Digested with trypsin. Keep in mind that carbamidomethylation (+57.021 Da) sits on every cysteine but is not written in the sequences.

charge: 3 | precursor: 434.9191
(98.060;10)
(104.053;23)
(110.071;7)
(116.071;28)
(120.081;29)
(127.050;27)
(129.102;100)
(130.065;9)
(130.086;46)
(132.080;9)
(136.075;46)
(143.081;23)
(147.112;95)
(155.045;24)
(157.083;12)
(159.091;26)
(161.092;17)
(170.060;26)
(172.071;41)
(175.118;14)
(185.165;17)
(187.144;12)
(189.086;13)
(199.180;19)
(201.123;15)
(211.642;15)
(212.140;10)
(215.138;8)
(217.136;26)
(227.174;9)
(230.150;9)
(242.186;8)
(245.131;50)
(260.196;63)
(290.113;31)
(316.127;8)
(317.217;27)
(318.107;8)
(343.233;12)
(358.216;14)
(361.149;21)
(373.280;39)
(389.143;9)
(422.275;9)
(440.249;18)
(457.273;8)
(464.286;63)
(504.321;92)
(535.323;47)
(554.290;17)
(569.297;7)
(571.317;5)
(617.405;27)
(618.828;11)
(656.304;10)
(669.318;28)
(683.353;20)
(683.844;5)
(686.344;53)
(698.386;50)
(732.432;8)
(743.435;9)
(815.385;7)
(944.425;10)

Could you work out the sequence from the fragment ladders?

The uncharged mass of the precursor at m/z 434.9191 (3+) is 1301.735 Da.

y-ion ladder, read starting at the C-terminus, from H2O plus a proton (19.018):
y1 147.112: +128.094 = K
y2 260.196: +113.084 = L/I
y3 373.280: +113.084 = L/I
y4 504.321: +131.041 = M
y5 617.405: +113.084 = L/I
y6 732.432: +115.027 = D
From: last y ion; to: whole peptide (MH+); difference: 570.31 = a gap that this step does not resolve

The b-ion series, read from the N-terminus, with a start of 1.007 (one proton):
b2 230.150: +229.143 = perhaps K + T (order unknown)
b3 343.233: +113.083 = L/I
b4 457.273: +114.040 = N
b5 571.317: +114.044 = N
b6 686.344: +115.027 = D

So far the sequence reads <gap 229.143>LNNDLMLLK, with masses in place of the unread parts. L stands for leucine or isoleucine, which have the same mass.

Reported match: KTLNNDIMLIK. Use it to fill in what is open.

Gap 229.143 -> KT (229.143)
Calculated mass 1301.738 Da; observed 1301.735 Da.

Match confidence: confident, 99%
Assignments:
| m/z | ion |
|---|---|
| 129.10 | y1-H2O+ |
| 147.11 | y1+ |
| 504.32 | y4+ |
| 260.20 | y2+ |
| 686.34 | b6+ |
| 130.09 | y1-NH3+ |
| 373.28 | y3+ |
| 669.32 | b6-NH3+ |
| 617.41 | y5+ |
| 104.05 | immonium M |
| 440.25 | b4-NH3+ |
| 554.29 | b5-NH3+ |
| 358.22 | internal-IML |
| 187.14 | y3++ |
| 343.23 | b3+ |
| 212.14 | b2-H2O+ |
| 230.15 | b2+ |
| 457.27 | b4+ |
| 242.19 | y2-H2O+ |
| 732.43 | y6+ |
| 571.32 | b5+ |